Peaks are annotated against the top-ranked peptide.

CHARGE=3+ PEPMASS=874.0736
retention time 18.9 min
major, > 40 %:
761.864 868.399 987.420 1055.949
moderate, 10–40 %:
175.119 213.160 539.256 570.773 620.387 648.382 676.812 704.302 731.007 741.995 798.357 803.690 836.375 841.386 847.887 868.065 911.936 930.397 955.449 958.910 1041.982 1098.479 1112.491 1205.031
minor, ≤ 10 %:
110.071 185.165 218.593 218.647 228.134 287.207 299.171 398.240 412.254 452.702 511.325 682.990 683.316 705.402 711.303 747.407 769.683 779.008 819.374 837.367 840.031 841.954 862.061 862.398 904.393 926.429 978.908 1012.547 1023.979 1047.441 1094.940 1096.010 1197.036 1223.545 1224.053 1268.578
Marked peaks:
imm(H)	110.071
y1	175.119
b2	228.134
y11^2	570.773
y13^2	676.812
b14^2	683.316
b7	711.303
y15^2	761.864
y24^3	798.357
y16^2	819.374
y25^3	836.375
y9	837.367
y17^2	847.887
parent-H2O^3	868.065
parent-NH3^3	868.399
y18^2	911.936
b9	926.429
y19^2	955.449
y20^2	1023.979
y22^2	1096.010
b11	1098.479
y24^2	1197.036
b25^2	1223.545
b25^2 iso1	1224.053
b13	1268.578
Proposed sequence: LNSDGSHSKGDGIPDRFSGSSSGAER
Match confidence: 0.99
Competing matches: n/a
Modifications: none | Chemical formula: C105H166N36O43 | Mass error: +3.1 ppm | Intensity explained: 38% | Observed mass: 2619.199 Da | Residues the ladder does not order: S3-D4, G5-S6, G12-I13, R16-F17, S18-E25

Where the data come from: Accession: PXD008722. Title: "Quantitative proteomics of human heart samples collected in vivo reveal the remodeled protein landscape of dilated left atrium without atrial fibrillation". Derived from Homo sapiens. Conditions of this sample: material: right atrium biopsy; clinical group: mitral valve regurgitation; fraction: 11. Protease: trypsin. Run on Q Exactive, fragmented with HCD.